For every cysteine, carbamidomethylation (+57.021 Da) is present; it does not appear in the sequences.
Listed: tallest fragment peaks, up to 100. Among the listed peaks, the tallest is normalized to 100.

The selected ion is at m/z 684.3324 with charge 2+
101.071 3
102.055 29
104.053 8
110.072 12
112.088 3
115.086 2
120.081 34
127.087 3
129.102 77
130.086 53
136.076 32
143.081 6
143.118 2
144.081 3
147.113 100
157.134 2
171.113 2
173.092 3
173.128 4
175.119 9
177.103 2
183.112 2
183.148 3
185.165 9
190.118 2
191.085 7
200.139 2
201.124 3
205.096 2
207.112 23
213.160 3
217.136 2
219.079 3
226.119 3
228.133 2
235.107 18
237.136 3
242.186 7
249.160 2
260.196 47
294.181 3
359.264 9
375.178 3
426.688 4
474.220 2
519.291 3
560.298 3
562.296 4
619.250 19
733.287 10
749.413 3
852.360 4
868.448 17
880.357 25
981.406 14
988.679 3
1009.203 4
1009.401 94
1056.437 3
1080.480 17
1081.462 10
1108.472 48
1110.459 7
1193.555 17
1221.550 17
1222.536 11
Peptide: SMREDGGFEVIK
Conf.: confident
Modifications: none; Chemical formula: C58H94N16O20S; Mass error: -3.5 ppm; Explained intensity: 75%; Backbone bonds with an ion: 8 of 11; Measured neutral mass: 1366.650 Da; Order not fixed by the main ion series: S1-M2, E4-D5
Fragment assignments: imm E = 102.06; imm M = 104.05; imm R-NH3 = 112.09; imm F = 120.08; y1-H2O+ = 129.10; y1-NH3+ = 130.09; y1+ = 147.11; GF-CO internal = 177.10; VI-CO internal = 185.17; a2+ = 191.09; GF internal = 205.10; VI internal = 213.16; b2+ = 219.08; y2-H2O+ = 242.19; y2+ = 260.20; y3+ = 359.26; b3+ = 375.18; b5+ = 619.25; b7+ = 733.29; y7+ = 749.41; a8+ = 852.36; b8+ = 880.36; a9+ = 981.41; b9+ = 1009.40; a10+ = 1080.48; b10+ = 1108.47; a11+ = 1193.56; b11+ = 1221.55

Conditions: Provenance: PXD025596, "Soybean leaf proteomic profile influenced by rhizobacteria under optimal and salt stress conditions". Organism: Glycine max. Leaf protein extracted with a plant total protein kit after methanol/acetone washes, tryptic digestion, shotgun LC-MS/MS on Orbitrap, Mascot search against soybean RefSeq. The sample: material: leaf; setting: growth chamber, vermiculite; time: 28 days after planting. Digestion: trypsin. MS instrument: Q Exactive HF.